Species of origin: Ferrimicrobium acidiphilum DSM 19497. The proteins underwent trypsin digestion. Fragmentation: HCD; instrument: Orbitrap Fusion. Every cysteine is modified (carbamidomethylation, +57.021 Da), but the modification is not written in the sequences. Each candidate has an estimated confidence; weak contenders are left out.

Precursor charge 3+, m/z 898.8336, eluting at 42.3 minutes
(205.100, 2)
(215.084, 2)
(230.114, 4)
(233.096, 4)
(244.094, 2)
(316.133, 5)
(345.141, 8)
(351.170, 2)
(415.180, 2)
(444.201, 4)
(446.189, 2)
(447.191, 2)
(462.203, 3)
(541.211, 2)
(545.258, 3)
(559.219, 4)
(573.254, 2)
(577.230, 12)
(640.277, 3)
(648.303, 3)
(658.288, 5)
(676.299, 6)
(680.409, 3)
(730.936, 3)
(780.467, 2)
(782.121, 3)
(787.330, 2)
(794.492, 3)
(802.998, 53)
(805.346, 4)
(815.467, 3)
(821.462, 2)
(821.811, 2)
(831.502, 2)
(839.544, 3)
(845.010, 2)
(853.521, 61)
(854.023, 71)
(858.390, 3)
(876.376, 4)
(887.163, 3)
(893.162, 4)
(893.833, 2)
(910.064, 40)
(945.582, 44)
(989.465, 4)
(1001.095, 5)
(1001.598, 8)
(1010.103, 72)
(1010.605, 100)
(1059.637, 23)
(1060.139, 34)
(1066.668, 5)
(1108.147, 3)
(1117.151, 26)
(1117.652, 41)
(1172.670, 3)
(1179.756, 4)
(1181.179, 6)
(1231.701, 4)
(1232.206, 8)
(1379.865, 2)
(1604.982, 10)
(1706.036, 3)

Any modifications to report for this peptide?
The answer is no.

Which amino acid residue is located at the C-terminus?
That is lysine (K).

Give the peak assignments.
y8 at 839.544, y10 +NI at 1066.668, y11 +I at 1179.756, y13 +SL at 1379.865, y15 +PQ at 1604.982, y15++ at 802.998, y16 +T at 1706.036, y16++ at 853.521, y17++ +I at 910.064, y18++ +A at 945.582, y19++ +E at 1010.103, y20++ +V at 1059.637, y21++ +D at 1117.151, y22++ +Q at 1181.179, y23++ +T at 1231.701, b2 +MT at 233.096, b4 +TQ at 462.203, b5 +D at 577.230, b6 +V at 676.299, b7 +E at 805.346, b8 +A at 876.376, b9 +I at 989.465, y15-NH3++ at 794.492, y16-NH3++ at 845.010, y19-H2O++ at 1001.095, y19-NH3++ at 1001.598, y21-H2O++ at 1108.147, y22-NH3++ at 1172.670, b2-H2O at 215.084, b3-H2O at 316.133, b5-H2O at 559.219, b6-H2O at 658.288, b7-H2O at 787.330, a2 at 205.100, a6 at 648.303, p-NH3+++ at 893.162, TQ internal at 230.114, QD internal at 244.094, TQD internal at 345.141, DVEA internal at 415.180, TTQD internal at 446.189, y16++ M+1 at 854.023, y19++ M+1 at 1010.605, y20++ M+1 at 1060.139, y21++ M+1 at 1117.652, y23++ M+1 at 1232.206

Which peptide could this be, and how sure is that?
  MTTQDVEAITPQSLINIRPVVAAVK, 99%

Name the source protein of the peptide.
DNA-directed RNA polymerase subunit beta (rpoB, A0A0D8FWV3), residues 369 to 393.

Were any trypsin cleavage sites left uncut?
None.